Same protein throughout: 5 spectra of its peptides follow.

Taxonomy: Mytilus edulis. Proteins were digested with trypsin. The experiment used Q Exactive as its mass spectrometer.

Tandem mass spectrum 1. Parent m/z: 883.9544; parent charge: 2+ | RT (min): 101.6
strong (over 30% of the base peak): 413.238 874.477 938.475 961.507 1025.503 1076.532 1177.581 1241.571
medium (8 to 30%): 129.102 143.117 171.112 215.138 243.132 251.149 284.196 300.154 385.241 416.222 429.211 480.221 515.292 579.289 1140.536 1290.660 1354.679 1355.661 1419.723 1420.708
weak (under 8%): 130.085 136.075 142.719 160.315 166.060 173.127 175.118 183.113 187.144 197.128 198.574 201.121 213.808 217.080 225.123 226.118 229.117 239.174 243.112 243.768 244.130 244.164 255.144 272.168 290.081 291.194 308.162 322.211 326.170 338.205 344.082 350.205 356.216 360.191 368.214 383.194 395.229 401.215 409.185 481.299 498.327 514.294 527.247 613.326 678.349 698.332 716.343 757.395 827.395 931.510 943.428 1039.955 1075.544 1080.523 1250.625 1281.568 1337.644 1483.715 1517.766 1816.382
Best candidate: IGIEITDSPYVVASM[+15.9949]R - 99%
Peak assignments:
* 1177.581 = y(11)-CH4SO
* 961.507 = y(9)-CH4SO
* 1241.571 = y(11)
* 874.477 = y(8)-CH4SO
* 413.238 = b(4)
* 938.475 = y(8)
* 1076.532 = y(10)-CH4SO
* 1025.503 = y(9)
* 1290.660 = y(12)-CH4SO
* 1140.536 = y(10)
* 300.154 = internal GIE
* 171.112 = b(2)
* 284.196 = b(3)
* 579.289 = y(5)
* 480.221 = y(4)
* 1354.679 = y(12)
* 385.241 = a(4)
* 515.292 = y(5)-CH4SO
* 143.117 = a(2)
* 416.222 = y(4)-CH4SO
* 409.185 = y(3)
* 175.118 = y(1)
* 1337.644 = y(12)-NH3
* 136.075 = Y immonium
* 1483.715 = y(13)
* 356.216 = internal IEI
* 827.395 = y(15)²⁺
* 395.229 = b(4)-H2O
* 678.349 = y(6)
* 360.191 = internal PYV
* 338.205 = internal IEI-H2O

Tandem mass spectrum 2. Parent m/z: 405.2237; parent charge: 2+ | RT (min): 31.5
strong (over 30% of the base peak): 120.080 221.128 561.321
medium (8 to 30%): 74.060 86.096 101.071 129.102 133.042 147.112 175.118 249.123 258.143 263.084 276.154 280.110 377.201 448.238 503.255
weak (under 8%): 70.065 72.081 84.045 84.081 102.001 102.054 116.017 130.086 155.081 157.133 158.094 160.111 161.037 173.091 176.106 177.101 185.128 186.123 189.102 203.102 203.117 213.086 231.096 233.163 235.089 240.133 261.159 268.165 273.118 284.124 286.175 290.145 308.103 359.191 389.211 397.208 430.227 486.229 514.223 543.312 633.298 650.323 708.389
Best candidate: TFIATEK - 99%
Peak assignments:
* 221.128 = a(2)
* 120.080 = F immonium
* 561.321 = y(5)
* 448.238 = y(4)
* 86.096 = L/I immonium
* 377.201 = y(3)
* 74.060 = a(1)
* 249.123 = b(2)
* 147.112 = y(1)
* 276.154 = y(2)
* 258.143 = y(2)-H2O
* 129.102 = y(1)-H2O
* 430.227 = y(4)-H2O
* 84.045 = E-H2O immonium
* 84.081 = K-NH3 immonium
* 130.086 = y(1)-NH3
* 185.128 = internal IA
* 233.163 = internal FI-CO
* 708.389 = y(6)
* 268.165 = internal IAT-H2O
* 286.175 = internal IAT
* 155.081 = internal AT-H2O
* 543.312 = y(5)-H2O
* 231.096 = internal TE
* 359.191 = y(3)-H2O
* 157.133 = internal IA-CO
* 213.086 = internal TE-H2O
* 102.054 = E immonium
* 261.159 = internal FI
* 203.102 = internal TE-CO
* 173.091 = internal AT

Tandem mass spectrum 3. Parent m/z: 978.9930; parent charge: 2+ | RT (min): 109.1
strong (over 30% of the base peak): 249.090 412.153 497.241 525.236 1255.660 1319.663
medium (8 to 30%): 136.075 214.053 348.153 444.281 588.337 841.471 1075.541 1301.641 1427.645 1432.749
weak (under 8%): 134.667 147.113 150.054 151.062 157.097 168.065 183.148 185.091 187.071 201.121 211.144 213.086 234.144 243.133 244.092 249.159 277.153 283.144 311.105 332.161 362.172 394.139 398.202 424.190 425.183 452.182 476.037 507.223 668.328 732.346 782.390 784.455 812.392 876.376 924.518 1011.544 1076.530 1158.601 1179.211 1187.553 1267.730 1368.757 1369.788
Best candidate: TM[+15.9949]YIIPFSM[+15.9949]GPVGSPLSK - 99%
Peak assignments:
* 1319.663 = y(13)
* 412.153 = b(3)
* 1255.660 = y(13)-CH4SO
* 249.090 = b(2)
* 525.236 = b(4)
* 497.241 = a(4)
* 841.471 = y(9)
* 444.281 = y(4)
* 1432.749 = y(14)
* 1075.541 = y(11)
* 588.337 = y(6)
* 1301.641 = y(13)-H2O
* 136.075 = Y immonium
* 348.153 = b(3)-CH4SO
* 1011.544 = y(11)-CH4SO
* 784.455 = y(8)
* 234.144 = y(2)
* 1368.757 = y(14)-CH4SO
* 249.159 = internal YI-CO
* 394.139 = b(3)-H2O
* 507.223 = b(4)-H2O
* 424.190 = internal M[+15.9949]YI
* 924.518 = y(10)-CH4SO
* 311.105 = internal M[+15.9949]Y
* 332.161 = internal PFS
* 147.113 = y(1)
* 157.097 = internal VG
* 185.091 = b(2)-CH4SO
* 183.148 = internal IP-CO
* 277.153 = internal YI
* 201.121 = internal LS
* 211.144 = internal IP

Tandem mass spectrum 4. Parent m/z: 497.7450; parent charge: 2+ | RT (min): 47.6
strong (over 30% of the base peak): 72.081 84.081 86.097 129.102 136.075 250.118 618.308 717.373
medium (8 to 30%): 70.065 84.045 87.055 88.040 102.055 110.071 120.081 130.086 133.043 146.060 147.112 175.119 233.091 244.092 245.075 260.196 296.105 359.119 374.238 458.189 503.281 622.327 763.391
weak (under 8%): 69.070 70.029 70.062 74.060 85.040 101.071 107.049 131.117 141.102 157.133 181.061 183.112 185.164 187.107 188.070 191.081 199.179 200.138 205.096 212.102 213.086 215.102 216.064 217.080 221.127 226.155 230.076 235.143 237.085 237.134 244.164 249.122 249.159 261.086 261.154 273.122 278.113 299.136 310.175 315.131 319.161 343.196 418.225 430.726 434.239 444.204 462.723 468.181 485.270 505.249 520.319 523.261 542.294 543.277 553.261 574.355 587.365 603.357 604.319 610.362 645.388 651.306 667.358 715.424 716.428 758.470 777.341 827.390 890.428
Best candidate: NYVDENIK - 99%
Peak assignments:
* 86.097 = L/I immonium
* 136.075 = Y immonium
* 250.118 = a(2)
* 129.102 = y(1)-H2O
* 72.081 = V immonium
* 618.308 = y(5)
* 84.081 = K-NH3 immonium
* 717.373 = y(6)
* 147.112 = y(1)
* 359.119 = internal DEN
* 130.086 = y(1)-NH3
* 87.055 = a(1)
* 88.040 = D immonium
* 84.045 = E-H2O immonium
* 503.281 = y(4)
* 245.075 = internal DE
* 458.189 = internal VDEN
* 102.055 = E immonium
* 244.092 = internal EN
* 374.238 = y(3)
* 260.196 = y(2)
* 278.113 = b(2)
* 485.270 = y(4)-H2O
* 261.086 = b(2)-NH3
* 215.102 = internal VD
* 217.080 = internal DE-CO
* 187.107 = internal VD-CO

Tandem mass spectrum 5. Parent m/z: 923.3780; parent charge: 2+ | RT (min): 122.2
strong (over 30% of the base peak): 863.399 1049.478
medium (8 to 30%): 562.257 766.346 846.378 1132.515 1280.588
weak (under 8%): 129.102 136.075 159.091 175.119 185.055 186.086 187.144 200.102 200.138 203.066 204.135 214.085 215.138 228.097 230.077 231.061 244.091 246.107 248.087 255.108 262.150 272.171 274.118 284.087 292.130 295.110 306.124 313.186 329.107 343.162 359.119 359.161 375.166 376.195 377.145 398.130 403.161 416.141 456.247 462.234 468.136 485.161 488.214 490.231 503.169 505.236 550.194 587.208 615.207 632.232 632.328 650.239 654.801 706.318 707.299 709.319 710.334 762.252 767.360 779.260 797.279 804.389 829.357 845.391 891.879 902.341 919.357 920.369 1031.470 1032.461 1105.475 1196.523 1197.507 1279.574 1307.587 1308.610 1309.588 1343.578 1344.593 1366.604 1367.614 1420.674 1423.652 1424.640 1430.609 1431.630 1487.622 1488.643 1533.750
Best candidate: DDQGSFM[+15.9949]WPGFGENSR - 99%
Peak assignments:
* 863.399 = y(8)
* 1049.478 = y(9)
* 562.257 = y(5)
* 1132.515 = y(10)-CH4SO
* 846.378 = y(8)-NH3
* 766.346 = y(7)
* 376.195 = y(3)
* 1032.461 = y(9)-NH3
* 1196.523 = y(10)
* 231.061 = b(2)
* 632.232 = b(6)-H2O
* 709.319 = y(6)
* 175.119 = y(1)
* 359.119 = b(3)
* 845.391 = y(8)-H2O
* 488.214 = y(4)-NH3
* 416.141 = b(4)
* 1487.622 = y(13)
* 797.279 = b(7)
* 485.161 = b(5)-H2O
* 295.110 = internal FM[+15.9949]
* 707.299 = y(12)-NH3²⁺
* 274.118 = internal GSF-H2O
* 1031.470 = y(9)-H2O
* 262.150 = y(2)
* 159.091 = W immonium
* 779.260 = b(7)-H2O
* 650.239 = b(6)
* 292.130 = internal GSF
* 1343.578 = y(11)
* 398.130 = b(4)-H2O
* 505.236 = y(4)
* 186.086 = internal QG
* 503.169 = b(5)
* 1430.609 = y(12)
* 203.066 = a(2)
* 244.091 = internal DQ
* 919.357 = b(8)-CH4SO

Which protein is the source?
phosphoenolpyruvate carboxykinase (GTP) (MEDL_62346, A0A8S3VAP4).

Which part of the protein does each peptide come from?
NYVDENIK (62-69), TFIATEK (125-131), TMYIIPFSMGPVGSPLSK (172-189), IGIEITDSPYVVASMR (190-205), DDQGSFMWPGFGENSR (555-570).

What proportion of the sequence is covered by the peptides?
10% coverage, from 65 of 659 residues.